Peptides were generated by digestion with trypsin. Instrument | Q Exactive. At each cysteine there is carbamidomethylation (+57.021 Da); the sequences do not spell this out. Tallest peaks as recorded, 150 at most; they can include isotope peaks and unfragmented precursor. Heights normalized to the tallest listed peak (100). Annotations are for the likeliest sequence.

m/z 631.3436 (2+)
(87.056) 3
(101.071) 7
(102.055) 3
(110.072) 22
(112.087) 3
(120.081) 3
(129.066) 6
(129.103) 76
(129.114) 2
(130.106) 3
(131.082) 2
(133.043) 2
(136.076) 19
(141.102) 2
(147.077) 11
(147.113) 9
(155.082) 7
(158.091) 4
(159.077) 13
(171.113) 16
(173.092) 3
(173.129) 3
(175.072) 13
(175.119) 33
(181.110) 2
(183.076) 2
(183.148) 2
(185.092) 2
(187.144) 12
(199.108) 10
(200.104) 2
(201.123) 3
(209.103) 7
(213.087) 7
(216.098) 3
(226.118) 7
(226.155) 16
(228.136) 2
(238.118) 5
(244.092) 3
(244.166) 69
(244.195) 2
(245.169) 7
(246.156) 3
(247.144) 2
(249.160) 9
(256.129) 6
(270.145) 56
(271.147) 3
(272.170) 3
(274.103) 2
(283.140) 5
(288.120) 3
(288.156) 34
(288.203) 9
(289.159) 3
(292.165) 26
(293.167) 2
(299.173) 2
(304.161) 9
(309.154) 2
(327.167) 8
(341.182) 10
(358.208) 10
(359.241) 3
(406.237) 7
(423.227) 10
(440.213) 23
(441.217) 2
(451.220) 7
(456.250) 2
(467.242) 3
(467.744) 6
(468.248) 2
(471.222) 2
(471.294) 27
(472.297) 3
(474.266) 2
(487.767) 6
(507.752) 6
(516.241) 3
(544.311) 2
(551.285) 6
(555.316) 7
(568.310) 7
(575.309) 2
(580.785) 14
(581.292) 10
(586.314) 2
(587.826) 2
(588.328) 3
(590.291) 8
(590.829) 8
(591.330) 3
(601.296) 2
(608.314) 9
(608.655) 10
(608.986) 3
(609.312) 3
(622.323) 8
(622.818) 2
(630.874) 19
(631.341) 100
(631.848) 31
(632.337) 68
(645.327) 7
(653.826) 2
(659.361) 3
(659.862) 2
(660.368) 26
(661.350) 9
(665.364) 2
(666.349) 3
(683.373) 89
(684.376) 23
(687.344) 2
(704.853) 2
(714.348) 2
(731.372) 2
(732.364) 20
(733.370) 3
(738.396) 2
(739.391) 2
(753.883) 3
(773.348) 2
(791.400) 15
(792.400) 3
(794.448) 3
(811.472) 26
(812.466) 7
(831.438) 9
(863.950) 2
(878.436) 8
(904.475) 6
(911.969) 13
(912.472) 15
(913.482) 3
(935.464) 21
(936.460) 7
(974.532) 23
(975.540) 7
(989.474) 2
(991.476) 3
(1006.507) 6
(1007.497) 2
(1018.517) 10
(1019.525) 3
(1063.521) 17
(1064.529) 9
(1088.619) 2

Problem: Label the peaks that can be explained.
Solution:
- 147.113: y1 +K
- 244.166: y2 +P
- 358.208: y3 +N
- 471.294: y4 +L
- 586.314: y5 +D
- 683.373: y6 +P
- 811.472: y7 +K
- 406.237: y7^2
- 974.532: y8 +Y
- 487.767: y8^2
- 544.311: y9^2 +L
- 587.826: y10^2 +S
- 175.072: b2 +SS
- 288.156: b3 +L
- 451.220: b4 +Y
- 791.400: b7 +KPD
- 904.475: b8 +L
- 1018.517: b9 +N
- 129.103: y1-H2O
- 226.155: y2-H2O
- 341.182: y3-NH3
- 568.310: y5-H2O
- 665.364: y6-H2O
- 666.349: y6-NH3
- 794.448: y7-NH3
- 270.145: b3-H2O
- 147.077: a2
- 423.227: a4
- 631.341: parent^2
- 173.129: int(SL-CO)
- 185.092: int(PD-CO)
- 201.123: int(SL)
- 213.087: int(PD)
- 228.136: int(LN)
- 292.165: int(YK)
- 440.213: int(PDLN)
- 87.056: immonium N
- 136.076: immonium Y
- 130.106: y1-H2O 13C
- 245.169: y2 13C
- 271.147: b3-H2O 13C
- 289.159: b3 13C
- 293.167: int(YK) 13C
- 441.217: int(PDLN) 13C
- 472.297: y4 13C
- 588.328: y10^2 13C
- 631.848: parent^2 13C
- 684.376: y6 13C
- 792.400: b7 13C
- 975.540: y8 13C
- 1019.525: b9 13C

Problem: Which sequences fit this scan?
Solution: SSLYKPDLNPK
Chance of being right: 0.99
Apparently also in the isolation window: TPGAGSMPTSVTR [z=2] - y1 175.119, b2 199.108, b3 256.129, b4 327.167, b6 471.222, y6 660.368, y8 878.436, y9 935.464, y11 1063.521